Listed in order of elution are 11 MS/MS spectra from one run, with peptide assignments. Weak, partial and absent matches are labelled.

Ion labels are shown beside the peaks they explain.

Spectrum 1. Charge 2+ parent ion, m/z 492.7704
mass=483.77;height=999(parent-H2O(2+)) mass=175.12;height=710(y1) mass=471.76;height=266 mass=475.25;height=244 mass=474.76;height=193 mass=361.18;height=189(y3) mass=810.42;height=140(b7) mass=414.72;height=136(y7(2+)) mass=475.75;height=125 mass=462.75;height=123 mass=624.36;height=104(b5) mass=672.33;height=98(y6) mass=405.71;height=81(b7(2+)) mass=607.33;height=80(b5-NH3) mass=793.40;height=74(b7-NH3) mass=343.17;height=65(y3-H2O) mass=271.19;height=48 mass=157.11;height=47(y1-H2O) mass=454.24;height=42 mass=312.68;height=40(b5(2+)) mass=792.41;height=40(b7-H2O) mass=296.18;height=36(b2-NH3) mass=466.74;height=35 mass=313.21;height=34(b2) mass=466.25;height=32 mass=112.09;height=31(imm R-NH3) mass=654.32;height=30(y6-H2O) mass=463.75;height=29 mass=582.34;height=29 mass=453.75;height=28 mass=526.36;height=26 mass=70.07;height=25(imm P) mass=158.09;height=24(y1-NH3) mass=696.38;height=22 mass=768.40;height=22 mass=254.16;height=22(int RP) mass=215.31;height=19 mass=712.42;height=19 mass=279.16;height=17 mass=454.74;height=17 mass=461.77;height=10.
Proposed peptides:
1. RRPVDADR, 98%
Elemental formula: C39H69N17O13 | Bonds covered: 4 of 7 | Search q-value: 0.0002 | Observed mass: 983.526 Da

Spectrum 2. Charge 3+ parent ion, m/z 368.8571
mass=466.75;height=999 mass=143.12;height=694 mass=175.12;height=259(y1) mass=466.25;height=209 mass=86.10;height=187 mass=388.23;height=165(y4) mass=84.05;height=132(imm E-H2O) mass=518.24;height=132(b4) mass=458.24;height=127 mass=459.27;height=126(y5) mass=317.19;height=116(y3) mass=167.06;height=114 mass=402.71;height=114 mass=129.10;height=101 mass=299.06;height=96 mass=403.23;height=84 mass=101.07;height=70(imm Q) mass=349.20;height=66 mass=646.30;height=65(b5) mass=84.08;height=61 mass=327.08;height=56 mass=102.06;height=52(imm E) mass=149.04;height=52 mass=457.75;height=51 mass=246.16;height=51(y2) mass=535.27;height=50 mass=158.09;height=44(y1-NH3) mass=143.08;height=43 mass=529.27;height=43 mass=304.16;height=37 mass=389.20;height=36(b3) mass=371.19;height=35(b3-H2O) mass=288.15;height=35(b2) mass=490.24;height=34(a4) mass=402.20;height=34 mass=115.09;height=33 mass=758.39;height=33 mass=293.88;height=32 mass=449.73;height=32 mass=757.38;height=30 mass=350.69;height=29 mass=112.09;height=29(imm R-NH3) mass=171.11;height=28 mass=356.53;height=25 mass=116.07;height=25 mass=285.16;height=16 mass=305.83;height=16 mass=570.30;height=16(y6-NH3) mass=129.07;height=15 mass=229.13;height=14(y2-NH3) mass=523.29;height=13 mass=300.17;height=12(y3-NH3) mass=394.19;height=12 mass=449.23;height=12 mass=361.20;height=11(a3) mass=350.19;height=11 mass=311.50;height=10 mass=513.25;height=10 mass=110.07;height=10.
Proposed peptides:
1. RMTEQAAAAR, 99%
Elemental formula: C43H77N17O15S | Bonds covered: 8 of 9 | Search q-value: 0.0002 | Observed mass: 1103.549 Da

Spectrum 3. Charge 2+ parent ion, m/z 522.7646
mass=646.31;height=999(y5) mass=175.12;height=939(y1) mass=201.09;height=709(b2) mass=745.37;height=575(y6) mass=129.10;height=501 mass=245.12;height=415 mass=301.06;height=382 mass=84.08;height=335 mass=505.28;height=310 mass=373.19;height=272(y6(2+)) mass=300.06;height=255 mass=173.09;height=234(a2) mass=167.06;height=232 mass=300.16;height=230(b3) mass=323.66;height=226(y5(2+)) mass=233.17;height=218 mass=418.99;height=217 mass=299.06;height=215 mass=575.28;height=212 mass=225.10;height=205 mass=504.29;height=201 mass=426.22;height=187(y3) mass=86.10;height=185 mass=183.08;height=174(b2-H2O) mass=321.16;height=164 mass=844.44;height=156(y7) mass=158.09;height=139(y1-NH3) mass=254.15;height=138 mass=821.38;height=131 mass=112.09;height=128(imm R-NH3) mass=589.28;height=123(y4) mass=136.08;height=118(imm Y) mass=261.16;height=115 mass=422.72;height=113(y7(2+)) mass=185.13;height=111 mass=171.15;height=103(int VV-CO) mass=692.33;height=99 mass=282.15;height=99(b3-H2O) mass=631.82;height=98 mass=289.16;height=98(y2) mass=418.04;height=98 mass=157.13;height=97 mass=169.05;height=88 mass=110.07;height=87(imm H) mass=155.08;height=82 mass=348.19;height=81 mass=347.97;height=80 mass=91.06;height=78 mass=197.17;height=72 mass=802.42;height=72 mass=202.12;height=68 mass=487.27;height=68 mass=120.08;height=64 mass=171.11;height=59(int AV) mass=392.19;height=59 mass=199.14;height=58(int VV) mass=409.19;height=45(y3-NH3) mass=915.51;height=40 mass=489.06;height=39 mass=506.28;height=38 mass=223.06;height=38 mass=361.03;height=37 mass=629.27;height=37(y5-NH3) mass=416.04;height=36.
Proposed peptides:
1. EAVVGYHNR, 99%
Elemental formula: C45H69N15O14 | Bonds covered: 7 of 8 | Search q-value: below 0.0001 | Observed mass: 1043.515 Da

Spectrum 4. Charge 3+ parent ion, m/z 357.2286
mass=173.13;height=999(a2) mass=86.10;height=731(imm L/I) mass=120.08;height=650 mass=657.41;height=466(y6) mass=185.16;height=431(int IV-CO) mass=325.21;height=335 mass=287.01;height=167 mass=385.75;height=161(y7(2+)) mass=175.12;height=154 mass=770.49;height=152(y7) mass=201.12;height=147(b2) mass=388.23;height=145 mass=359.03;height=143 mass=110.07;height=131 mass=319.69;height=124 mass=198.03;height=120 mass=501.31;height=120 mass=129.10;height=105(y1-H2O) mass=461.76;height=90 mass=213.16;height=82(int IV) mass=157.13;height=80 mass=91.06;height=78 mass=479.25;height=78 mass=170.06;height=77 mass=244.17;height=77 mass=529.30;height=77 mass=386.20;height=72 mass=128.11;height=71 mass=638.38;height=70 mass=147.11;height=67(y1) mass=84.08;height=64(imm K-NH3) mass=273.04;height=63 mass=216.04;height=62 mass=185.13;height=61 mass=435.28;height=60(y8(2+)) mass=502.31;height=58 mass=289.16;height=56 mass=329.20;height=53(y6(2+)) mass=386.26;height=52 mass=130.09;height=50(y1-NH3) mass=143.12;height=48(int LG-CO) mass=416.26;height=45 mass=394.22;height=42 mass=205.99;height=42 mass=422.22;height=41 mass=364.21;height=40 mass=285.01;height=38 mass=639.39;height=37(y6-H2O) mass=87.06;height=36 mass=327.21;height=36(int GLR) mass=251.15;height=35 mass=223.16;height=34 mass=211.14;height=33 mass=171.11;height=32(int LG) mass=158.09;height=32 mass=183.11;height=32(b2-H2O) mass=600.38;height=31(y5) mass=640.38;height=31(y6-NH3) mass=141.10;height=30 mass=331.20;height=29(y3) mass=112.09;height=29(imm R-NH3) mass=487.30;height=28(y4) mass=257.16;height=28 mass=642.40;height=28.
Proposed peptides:
1. SIVLGLRPSK, 99%
Elemental formula: C48H88N14O13 | Bonds covered: 7 of 9 | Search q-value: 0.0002 | Observed mass: 1068.664 Da
Another precursor seems to contribute: FGGGLHIVGGR, 3+, precursor 357.20. Ions: y1 175.12, y3 289.16, y4 388.23, y5 501.31, y6 638.38

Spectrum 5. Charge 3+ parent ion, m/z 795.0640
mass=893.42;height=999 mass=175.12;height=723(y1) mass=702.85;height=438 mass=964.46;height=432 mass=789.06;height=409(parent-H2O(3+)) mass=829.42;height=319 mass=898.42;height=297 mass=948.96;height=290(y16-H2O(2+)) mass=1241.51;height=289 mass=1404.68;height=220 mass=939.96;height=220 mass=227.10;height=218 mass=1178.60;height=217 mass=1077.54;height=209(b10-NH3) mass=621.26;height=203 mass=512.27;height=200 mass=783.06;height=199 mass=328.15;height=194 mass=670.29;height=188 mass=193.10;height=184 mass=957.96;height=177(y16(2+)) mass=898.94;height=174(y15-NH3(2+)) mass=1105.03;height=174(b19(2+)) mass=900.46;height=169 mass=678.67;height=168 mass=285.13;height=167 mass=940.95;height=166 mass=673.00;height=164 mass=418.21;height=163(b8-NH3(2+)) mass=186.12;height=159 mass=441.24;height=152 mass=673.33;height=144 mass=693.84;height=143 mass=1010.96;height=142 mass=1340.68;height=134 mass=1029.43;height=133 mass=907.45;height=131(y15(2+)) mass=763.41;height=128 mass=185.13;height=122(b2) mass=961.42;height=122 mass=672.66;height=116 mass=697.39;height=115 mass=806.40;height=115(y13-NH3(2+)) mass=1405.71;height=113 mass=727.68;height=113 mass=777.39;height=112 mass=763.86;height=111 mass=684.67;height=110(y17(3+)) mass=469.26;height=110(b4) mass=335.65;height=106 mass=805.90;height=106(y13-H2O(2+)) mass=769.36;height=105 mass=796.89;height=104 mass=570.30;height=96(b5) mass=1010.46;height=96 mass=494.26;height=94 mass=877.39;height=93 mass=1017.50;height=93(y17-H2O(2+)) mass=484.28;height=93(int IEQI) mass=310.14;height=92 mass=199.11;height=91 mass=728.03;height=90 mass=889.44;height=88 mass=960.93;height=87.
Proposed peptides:
1. IAFHTGQPIEQIERDSDRDR, 60%
Observed mass: 2382.170 Da

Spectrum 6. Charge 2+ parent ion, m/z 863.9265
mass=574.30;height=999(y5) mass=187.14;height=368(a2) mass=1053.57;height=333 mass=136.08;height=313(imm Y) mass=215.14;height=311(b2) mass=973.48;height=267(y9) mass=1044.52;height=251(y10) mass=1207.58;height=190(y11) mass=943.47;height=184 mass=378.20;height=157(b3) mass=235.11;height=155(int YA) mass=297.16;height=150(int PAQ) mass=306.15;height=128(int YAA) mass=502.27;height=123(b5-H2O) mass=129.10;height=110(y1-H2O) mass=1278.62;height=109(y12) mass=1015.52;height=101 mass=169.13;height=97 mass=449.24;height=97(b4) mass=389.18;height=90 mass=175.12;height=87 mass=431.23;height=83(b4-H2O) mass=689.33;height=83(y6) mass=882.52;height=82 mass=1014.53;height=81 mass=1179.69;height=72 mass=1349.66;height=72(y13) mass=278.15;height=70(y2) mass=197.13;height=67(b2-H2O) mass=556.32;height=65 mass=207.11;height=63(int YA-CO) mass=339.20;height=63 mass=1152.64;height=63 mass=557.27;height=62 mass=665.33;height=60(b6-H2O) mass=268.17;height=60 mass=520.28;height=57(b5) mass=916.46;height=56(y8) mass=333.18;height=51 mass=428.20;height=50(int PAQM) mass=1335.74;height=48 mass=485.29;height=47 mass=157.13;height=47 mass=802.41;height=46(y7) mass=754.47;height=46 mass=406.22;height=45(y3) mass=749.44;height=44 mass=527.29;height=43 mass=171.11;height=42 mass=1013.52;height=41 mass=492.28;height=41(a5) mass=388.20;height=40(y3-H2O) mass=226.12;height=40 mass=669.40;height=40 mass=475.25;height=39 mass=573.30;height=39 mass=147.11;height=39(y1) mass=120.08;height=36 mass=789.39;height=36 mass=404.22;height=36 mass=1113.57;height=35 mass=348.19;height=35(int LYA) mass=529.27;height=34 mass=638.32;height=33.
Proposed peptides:
1. TLYAAYAGNLDPAQMK, 99%
Elemental formula: C77H119N19O24S | Bonds covered: 13 of 15 | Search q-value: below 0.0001 | Observed mass: 1725.838 Da

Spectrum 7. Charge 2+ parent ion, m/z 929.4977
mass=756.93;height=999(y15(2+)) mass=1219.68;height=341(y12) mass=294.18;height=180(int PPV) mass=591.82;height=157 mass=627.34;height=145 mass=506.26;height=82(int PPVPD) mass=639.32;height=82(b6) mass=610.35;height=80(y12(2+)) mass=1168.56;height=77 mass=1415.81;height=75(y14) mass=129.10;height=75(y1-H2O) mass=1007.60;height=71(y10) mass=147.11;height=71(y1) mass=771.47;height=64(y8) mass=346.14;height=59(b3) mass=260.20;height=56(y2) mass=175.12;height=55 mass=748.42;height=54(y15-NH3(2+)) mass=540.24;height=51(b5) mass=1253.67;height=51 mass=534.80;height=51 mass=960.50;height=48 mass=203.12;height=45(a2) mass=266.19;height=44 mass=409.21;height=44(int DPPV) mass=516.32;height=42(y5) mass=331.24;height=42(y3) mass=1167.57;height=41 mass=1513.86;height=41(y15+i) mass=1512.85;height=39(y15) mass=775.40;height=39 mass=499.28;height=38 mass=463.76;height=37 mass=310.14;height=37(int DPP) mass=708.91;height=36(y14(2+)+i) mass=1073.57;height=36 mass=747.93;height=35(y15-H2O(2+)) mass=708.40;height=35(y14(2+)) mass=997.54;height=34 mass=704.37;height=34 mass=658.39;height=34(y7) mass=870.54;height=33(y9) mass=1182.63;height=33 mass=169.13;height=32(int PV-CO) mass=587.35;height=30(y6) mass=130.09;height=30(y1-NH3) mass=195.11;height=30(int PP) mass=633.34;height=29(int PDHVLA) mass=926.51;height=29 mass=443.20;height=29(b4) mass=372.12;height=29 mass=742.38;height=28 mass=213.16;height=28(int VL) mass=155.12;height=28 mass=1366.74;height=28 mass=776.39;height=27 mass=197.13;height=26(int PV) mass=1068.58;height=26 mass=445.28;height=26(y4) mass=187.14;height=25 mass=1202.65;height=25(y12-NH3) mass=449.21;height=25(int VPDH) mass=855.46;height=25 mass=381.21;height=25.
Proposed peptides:
1. VMDPPVPDHVLAAANALK, 99%
Elemental formula: C83H136N22O24S | Bonds covered: 14 of 17 | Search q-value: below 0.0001 | Observed mass: 1856.981 Da

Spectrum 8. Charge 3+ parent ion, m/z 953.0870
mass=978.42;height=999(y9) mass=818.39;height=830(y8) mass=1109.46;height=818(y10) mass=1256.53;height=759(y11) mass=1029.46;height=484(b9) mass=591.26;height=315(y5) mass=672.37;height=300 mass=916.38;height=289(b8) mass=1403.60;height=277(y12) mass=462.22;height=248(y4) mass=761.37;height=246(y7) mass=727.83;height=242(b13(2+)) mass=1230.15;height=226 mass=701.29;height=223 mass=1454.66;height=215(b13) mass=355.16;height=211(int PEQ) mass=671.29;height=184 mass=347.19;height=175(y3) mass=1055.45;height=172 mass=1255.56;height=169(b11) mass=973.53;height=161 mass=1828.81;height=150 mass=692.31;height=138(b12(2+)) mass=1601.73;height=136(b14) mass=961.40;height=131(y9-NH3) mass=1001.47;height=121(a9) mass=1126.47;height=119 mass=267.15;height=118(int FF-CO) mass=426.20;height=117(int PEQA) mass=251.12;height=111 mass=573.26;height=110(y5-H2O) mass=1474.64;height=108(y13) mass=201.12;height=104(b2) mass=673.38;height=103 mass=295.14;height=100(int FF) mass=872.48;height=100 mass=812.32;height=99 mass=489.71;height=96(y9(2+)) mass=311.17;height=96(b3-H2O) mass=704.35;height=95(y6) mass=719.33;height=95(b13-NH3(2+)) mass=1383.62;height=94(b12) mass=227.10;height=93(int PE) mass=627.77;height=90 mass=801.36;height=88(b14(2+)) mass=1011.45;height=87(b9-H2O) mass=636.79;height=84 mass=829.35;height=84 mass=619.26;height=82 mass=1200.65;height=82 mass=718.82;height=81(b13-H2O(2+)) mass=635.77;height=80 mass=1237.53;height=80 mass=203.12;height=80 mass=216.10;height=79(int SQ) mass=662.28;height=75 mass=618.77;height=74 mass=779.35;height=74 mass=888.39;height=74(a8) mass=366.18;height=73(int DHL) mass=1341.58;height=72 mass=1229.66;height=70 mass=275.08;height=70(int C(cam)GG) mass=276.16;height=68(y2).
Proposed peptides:
1. LSQGDYDHLPEQAFFMC(cam)GGIEDAEK, 99%
Elemental formula: C124H181N31O43S2 | Bonds covered: 16 of 24 | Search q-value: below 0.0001 | Observed mass: 2856.239 Da

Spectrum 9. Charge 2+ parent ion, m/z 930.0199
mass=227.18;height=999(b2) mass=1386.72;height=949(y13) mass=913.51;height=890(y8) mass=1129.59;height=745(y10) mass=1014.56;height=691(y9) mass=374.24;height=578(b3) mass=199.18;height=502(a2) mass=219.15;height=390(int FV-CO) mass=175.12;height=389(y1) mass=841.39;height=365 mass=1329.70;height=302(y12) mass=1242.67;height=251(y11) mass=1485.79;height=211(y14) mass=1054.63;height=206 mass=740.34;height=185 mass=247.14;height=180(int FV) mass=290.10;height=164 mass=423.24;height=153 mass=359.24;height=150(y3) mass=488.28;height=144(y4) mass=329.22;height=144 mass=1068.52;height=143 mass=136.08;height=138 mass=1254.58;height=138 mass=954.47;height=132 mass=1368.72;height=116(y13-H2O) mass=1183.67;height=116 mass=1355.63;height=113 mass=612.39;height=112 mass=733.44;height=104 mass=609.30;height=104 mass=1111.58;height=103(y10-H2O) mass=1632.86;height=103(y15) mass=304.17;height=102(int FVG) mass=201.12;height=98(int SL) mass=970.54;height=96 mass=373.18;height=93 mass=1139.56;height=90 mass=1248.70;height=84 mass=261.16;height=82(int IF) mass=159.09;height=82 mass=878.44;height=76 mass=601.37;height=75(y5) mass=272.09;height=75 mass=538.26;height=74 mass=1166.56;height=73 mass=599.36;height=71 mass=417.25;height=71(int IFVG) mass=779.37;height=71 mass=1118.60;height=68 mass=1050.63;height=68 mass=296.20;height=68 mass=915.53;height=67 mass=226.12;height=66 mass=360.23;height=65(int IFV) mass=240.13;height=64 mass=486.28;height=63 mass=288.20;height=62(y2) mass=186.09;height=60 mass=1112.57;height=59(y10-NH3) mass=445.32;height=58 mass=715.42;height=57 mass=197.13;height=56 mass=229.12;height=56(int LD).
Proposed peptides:
1. LIFVGSLDTPTNIEALR, 99%
Elemental formula: C84H139N21O26 | Bonds covered: 13 of 16 | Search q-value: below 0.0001 | Observed mass: 1858.025 Da

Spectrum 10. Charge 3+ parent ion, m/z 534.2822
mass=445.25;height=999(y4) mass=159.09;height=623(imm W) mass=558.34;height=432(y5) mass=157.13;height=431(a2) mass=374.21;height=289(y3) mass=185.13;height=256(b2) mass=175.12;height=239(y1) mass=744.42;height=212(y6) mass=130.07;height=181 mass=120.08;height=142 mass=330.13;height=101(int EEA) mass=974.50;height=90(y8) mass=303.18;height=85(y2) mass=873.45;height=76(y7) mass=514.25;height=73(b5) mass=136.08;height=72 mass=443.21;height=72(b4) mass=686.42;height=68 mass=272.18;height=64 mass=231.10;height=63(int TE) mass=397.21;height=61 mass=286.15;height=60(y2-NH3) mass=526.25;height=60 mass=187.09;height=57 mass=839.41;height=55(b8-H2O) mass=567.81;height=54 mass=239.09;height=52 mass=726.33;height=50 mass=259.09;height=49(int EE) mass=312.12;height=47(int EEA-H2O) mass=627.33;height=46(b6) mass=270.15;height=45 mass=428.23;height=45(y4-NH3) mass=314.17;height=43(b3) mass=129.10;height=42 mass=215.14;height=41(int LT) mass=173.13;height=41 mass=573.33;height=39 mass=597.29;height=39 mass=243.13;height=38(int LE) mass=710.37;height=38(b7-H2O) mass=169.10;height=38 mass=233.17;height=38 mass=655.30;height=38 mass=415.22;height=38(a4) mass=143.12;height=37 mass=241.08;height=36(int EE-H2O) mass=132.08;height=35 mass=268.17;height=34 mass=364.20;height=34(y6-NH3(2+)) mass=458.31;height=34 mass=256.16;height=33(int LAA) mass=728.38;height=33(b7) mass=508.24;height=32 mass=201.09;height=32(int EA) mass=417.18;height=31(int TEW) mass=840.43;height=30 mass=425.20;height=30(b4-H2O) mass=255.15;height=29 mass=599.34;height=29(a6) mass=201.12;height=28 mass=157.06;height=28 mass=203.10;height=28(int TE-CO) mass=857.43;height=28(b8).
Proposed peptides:
1. ALEEALTEWLAAQR, 99%
Elemental formula: C71H113N19O23 | Bonds covered: 12 of 13 | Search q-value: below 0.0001 | Observed mass: 1599.825 Da

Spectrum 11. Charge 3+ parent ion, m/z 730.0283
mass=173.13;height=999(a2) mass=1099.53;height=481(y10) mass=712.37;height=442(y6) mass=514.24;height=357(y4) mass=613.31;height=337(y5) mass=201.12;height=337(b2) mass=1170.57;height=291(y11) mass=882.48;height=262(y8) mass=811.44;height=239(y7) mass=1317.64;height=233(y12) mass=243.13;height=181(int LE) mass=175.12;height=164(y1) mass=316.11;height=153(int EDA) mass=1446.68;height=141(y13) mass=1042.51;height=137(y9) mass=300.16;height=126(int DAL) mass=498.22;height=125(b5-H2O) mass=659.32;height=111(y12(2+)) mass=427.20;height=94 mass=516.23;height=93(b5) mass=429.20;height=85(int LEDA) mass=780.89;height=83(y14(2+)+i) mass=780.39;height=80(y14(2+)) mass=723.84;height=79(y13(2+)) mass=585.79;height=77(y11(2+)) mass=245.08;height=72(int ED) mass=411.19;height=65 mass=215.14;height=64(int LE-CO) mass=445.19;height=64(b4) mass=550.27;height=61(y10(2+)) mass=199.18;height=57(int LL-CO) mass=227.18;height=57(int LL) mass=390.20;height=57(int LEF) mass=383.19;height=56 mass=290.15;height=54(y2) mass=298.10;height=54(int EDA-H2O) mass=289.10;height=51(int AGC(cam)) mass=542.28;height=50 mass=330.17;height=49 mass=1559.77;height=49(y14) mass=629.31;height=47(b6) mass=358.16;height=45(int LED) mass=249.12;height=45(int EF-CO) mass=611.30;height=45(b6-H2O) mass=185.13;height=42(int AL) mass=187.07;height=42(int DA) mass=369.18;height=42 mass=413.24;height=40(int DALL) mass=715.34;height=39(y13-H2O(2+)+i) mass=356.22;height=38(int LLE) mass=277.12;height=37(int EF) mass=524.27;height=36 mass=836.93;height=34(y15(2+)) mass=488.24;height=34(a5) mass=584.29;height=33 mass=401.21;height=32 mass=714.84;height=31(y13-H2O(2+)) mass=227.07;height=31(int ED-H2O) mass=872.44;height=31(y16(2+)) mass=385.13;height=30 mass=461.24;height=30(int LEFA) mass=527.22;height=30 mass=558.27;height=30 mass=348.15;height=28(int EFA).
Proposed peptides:
1. SLEDALLEFAGC(cam)AVVVSHDR, 99%
Elemental formula: C94H150N26O32S | Bonds covered: 16 of 19 | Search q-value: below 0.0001 | Observed mass: 2187.063 Da

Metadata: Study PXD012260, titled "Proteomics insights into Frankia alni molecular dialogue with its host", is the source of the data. The biological material was derived from Frankia alni ACN14a. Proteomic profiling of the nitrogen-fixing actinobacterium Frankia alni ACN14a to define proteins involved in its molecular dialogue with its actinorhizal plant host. Sample conditions: strain: ACN14a. The peptides come from proteins digested with trypsin. The instrument was Q Exactive.